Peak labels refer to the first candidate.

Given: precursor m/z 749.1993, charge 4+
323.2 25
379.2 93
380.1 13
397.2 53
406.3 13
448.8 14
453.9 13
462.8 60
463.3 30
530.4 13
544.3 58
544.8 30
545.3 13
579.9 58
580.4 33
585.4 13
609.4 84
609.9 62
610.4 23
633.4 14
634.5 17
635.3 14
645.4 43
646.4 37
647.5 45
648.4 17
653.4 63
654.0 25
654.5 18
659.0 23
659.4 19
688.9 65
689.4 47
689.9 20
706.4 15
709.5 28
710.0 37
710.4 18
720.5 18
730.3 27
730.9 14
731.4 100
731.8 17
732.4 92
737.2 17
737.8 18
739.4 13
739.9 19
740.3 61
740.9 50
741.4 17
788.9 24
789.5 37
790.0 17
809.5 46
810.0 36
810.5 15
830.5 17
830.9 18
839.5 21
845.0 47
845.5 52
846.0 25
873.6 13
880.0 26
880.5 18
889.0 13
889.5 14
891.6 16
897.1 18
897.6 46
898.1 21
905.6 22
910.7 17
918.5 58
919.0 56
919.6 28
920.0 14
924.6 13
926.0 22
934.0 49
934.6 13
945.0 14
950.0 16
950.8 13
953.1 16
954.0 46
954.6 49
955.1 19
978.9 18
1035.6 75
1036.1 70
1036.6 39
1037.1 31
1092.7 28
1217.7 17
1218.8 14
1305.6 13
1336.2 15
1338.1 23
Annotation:
ion	m/z
y8	1217.7
y12++	809.5
y13++ +A	845.0
y14++ +F	918.5
y15++ +A	954.6
y16++ +Y	1035.6
y20+++	934.0
b5++	406.3
b6 +L	924.6
b6++	462.8
b7++ +Y	544.3
b8++ +A	579.9
b9 +F	1305.6
b9++	653.4
b10++ +A	688.9
b12++ +EA	788.9
b13++ +T	839.5
b14++ +V	889.0
y8 M+1	1218.8
Match: HGAK(+304.21)LLYAFAEATVPK(+304.21)VTVITR
Estimated probability: 0.99
Modifications: an iTRAQ 8-plex tag on K4 and an iTRAQ 8-plex tag on K16 | Calculated monoisotopic mass: 2992.7687 Da | Share of listed intensity explained: 25% | Backbone bonds with an ion: 10 of 21 | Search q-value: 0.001 | Protein's organism: Homo sapiens

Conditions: The sample was prepared from Homo sapiens. Protease: trypsin. The instrument in this experiment was Orbitrap Fusion ETD; ions were fragmented by CID. Expect fragment mass errors of up to 0.5 m/z.